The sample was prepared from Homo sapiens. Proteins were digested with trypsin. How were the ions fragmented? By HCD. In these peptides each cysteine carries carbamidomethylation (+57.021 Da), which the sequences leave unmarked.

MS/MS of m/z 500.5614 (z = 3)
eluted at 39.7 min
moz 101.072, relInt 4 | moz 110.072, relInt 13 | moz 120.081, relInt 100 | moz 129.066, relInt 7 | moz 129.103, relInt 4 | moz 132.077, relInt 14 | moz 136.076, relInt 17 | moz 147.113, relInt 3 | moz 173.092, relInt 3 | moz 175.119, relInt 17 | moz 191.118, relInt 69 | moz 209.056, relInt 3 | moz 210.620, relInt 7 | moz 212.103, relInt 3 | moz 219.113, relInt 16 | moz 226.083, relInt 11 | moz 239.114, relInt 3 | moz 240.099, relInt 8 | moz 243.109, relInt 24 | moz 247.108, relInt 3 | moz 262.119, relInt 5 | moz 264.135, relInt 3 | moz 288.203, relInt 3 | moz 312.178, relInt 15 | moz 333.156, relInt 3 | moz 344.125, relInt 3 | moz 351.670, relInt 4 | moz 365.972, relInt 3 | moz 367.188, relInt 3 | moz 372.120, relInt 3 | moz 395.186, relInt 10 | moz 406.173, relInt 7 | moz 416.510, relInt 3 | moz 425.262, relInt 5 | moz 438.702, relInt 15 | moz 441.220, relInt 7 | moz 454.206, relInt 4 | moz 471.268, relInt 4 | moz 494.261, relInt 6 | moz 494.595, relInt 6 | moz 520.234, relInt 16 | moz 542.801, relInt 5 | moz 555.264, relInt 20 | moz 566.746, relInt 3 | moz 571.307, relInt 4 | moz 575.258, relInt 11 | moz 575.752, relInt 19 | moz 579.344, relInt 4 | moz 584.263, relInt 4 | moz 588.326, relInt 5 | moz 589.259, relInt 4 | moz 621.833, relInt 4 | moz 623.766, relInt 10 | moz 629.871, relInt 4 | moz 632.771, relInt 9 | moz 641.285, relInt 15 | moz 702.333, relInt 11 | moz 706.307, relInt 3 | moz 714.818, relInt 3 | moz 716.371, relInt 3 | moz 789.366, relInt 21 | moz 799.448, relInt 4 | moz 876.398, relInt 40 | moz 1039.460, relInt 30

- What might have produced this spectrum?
  AFNQYSSFNEHR
Estimated probability: 99%

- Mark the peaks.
  101.07 imm Q
110.07 imm H
120.08 imm F
136.08 imm Y
175.12 y1
191.12 a2
219.11 b2
243.11 NQ internal
262.12 FN internal
312.18 y2
333.16 b3
351.67 y5²⁺
395.19 y6²⁺
406.17 NQY internal
438.70 y7²⁺
441.22 y3
520.23 y8²⁺
555.26 y4
575.26 y9-H2O²⁺
575.75 y9-NH3²⁺
584.26 y9²⁺
632.77 y10-NH3²⁺
641.29 y10²⁺
702.33 y5
706.31 y11-NH3²⁺
714.82 y11²⁺
789.37 y6
876.40 y7
1039.46 y8